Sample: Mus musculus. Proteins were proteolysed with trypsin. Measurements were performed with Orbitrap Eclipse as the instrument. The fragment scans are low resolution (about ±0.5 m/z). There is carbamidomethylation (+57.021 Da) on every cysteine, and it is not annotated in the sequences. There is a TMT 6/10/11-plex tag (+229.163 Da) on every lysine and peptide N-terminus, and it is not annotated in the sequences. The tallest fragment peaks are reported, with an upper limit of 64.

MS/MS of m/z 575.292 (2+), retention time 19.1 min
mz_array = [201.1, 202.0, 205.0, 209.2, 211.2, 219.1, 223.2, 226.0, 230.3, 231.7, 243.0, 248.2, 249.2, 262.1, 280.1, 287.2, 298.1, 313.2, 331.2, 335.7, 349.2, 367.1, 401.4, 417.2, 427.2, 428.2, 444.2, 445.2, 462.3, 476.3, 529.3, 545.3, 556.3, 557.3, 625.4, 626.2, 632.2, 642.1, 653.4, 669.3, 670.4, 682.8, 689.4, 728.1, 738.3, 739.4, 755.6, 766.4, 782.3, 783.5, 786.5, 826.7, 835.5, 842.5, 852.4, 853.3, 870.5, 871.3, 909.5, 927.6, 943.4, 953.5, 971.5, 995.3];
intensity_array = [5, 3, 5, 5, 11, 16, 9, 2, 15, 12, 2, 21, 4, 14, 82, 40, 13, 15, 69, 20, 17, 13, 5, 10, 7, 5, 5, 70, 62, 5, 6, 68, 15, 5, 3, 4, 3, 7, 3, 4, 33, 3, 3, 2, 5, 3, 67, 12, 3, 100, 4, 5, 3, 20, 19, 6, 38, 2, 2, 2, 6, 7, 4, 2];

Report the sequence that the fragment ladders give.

Taking the precursor at m/z 575.292 with its charge of 2+, we get a neutral mass of 1148.569 Da.

b series, reading in from the N-terminus, initial value a proton (1.007):
b1 331.2: +330.2 = T with the terminal +229.16
b2 445.2: +114.0 = N
b4 670.4: +225.2 = a gap consistent with P + Q
b5 783.5: +113.1 = L/I
b6 870.5: +87.0 = S
b7 971.5: +101.0 = T
End of the b ladder to MH+ - H2O: 160.1 = C(+57.02)

These steps get as far as TN{225.2}LSTC, leaving the gaps open. L is written for L/I.

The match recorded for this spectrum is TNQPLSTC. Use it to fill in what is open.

- QP: calculated 225.111, observed 225.2
Peptide mass: 1148.570 Da (calculated).

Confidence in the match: 99%
Assigned peaks: {"y2": 280.1, "y3": 367.1, "b1": 331.2, "b2": 445.2, "b4": 670.4, "b5": 783.5, "b6": 870.5, "b7": 971.5, "y2-H2O": 262.1, "b2-H2O": 427.2, "b3-NH3": 556.3, "b4-NH3": 653.4, "b5-NH3": 766.4, "b6-H2O": 852.4, "b7-H2O": 953.5, "a2": 417.2, "a3": 545.3, "a6": 842.5, "b3-NH3 iso1": 557.3, "b6-H2O iso1": 853.3, "b6 iso1": 871.3}